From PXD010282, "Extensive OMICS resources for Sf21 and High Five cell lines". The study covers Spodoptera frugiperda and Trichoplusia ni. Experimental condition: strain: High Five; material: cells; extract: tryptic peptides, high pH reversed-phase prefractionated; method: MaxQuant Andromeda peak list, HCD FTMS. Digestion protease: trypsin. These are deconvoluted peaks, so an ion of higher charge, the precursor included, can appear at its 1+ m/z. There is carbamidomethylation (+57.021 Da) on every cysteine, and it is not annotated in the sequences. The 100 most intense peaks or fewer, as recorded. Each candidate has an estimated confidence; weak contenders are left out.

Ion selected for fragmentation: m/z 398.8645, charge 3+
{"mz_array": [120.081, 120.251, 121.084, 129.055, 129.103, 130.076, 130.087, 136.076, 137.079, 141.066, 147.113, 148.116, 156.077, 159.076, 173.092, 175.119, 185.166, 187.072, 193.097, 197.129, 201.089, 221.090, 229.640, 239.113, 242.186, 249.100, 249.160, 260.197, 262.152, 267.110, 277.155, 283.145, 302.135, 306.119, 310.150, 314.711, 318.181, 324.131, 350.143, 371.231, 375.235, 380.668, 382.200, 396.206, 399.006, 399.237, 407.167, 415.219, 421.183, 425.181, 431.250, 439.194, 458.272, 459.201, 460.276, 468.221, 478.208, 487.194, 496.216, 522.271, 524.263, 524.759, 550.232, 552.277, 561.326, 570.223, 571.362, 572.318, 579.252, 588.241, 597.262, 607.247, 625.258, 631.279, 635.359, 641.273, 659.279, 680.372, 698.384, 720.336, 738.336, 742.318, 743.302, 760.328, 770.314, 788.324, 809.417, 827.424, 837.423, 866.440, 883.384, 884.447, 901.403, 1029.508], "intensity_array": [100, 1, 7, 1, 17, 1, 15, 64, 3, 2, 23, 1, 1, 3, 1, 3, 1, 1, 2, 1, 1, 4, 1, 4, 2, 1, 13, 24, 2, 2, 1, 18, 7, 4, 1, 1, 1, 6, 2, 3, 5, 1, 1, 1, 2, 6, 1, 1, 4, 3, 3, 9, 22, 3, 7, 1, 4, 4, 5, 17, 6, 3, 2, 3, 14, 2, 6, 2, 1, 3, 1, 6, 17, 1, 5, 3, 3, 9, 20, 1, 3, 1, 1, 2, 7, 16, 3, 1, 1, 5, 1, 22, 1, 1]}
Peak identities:
147.113,y1+
260.197,y2+
460.276,y4+
561.326,y5+
698.384,y6+
827.424,y7+
884.447,y8+
524.263,y9++
129.103,y1-H2O+
130.087,y1-NH3+
242.186,y2-H2O+
371.231,y3-H2O+
680.372,y6-H2O+
809.417,y7-H2O+
866.440,y8-H2O+
1029.508,y9-H2O+
283.145,a2+
159.076,int(GE-CO)
173.092,int(TA)
187.072,int(GE)
193.097,int(YG-CO)
201.089,int(AE)
221.090,int(YG)
239.113,int(HT)
249.100,int(EH-H2O)
267.110,int(EH)
302.135,int(TAE)
306.119,int(GEH-H2O)
310.150,int(HTA)
324.131,int(GEH)
415.219,int(TAEI)
425.181,int(GEHT)
439.194,int(EHTA)
487.194,int(YGEH)
120.081,immonium F
136.076,immonium Y
121.084,immonium F iso1
137.079,immonium Y iso1
148.116,y1+ iso1
Best hit: FYGEHTAEIK [confident]
Chemical formula: C55H79N13O17; Theoretical neutral mass: 1193.5717 Da; Precursor error: -0.0 ppm; Explained intensity: 68%; Measured neutral mass: 1193.572 Da; Order not shown by the fragments: A7-E8